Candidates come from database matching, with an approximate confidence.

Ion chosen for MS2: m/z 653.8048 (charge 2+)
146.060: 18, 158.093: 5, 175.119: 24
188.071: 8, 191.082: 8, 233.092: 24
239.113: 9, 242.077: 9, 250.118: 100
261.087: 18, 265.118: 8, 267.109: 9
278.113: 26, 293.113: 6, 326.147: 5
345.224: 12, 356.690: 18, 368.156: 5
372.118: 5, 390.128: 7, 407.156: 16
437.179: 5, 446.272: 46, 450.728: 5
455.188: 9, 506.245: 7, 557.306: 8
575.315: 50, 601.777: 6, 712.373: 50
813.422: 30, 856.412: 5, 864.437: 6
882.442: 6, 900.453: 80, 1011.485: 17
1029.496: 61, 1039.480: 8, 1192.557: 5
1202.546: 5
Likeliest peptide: NYESTHETGIR (confidence 99%)
Modifications: none
Mass error: +0.1 ppm
Explained intensity: 86%
Source protein: Plectin/eS10 N-terminal domain-containing protein (MMYC01_205411, A0A175W290)
Protein's organism: Madurella mycetomatis
Precursor neutral mass: 1305.595 Da
Order not fixed by the main ion series: G9-I10
Fragment assignments: 175.12 y1, 345.22 y3, 446.27 y4, 575.32 y5, 712.37 y6, 356.69 y6²⁺, 813.42 y7, 900.45 y8, 450.73 y8²⁺, 1029.50 y9, 1192.56 y10, 278.11 b2, 407.16 b3, 158.09 y1-NH3, 557.31 y5-H2O, 882.44 y8-H2O, 1011.49 y9-H2O, 506.25 y9-H2O²⁺, 261.09 b2-NH3, 390.13 b3-NH3, 250.12 a2, 239.11 internal-TH, 265.12 internal-YE-CO, 267.11 internal-HE, 293.11 internal-YE, 326.15 internal-STH, 368.16 internal-THE, 455.19 internal-ESTH

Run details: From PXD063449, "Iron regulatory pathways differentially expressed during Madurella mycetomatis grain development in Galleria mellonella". Origin (species): Madurella mycetomatis. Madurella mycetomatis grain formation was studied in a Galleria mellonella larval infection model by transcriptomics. Sample details: strain: MM55; material: mycelia; treatment: iron limitation; time: 7 days; medium: iron-deplete yeast nitrogen base with glucose and glutamine, pH 6.5; extract: SDS lysate, FASP tryptic digest. The proteins were cleaved with trypsin. Data were collected with HCD fragmentation on Q Exactive.